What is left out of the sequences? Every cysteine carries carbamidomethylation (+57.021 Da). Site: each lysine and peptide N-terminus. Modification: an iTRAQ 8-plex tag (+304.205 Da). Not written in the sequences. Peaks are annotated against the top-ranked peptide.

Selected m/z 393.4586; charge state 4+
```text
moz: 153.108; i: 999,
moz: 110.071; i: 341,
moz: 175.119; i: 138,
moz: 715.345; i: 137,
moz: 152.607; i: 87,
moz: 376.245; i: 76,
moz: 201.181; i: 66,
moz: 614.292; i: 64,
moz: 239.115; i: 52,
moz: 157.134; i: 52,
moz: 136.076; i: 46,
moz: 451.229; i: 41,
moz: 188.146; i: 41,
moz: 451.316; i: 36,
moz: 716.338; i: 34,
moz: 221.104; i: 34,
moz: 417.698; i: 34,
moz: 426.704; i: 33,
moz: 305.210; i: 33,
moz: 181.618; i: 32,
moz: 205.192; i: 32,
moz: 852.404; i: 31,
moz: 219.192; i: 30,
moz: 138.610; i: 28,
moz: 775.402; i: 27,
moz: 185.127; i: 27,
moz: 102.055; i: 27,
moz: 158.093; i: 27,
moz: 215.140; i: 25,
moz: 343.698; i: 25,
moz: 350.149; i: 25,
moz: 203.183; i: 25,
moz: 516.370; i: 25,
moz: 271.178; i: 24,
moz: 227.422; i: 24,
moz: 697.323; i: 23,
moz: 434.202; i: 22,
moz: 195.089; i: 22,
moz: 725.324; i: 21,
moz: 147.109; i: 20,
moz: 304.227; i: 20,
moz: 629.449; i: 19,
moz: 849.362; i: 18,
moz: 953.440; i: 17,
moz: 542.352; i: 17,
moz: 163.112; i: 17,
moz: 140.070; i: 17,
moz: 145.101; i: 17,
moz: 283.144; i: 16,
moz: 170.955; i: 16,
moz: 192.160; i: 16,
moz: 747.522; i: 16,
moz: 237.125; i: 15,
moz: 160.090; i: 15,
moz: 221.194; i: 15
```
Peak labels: imm. E at 102.055, imm. H at 110.071, imm. Y at 136.076, y1-NH3 at 158.093, y1 at 175.119, y7++++ at 239.115, tag ion at 305.210, b1 at 376.245, y6-H2O++ at 417.698, y6++ at 426.704, y3-NH3 at 434.202, y3 at 451.229, y4 at 614.292, y5-H2O at 697.323, y5 at 715.345, y6 at 852.404, y7 at 953.440
Top candidate: ALETHTYFER, probability 99%
Molecular formula: C64[13C]7H107N18[15N]O21
Precursor mass error: -2.6 ppm
Explained intensity: 36%
Precursor neutral mass: 1569.805 Da
Stretches of unproven order: L2-E3, F8-E9

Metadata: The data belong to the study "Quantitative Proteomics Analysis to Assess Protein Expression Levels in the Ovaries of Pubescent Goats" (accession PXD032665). Sampled organism(s): Capra hircus. The sample: strain: Anhui white goat; material: ovary; itraq mix: prepubertal and pubertal ovaries. For digestion, trypsin was used. The spectra were recorded on Q Exactive HF.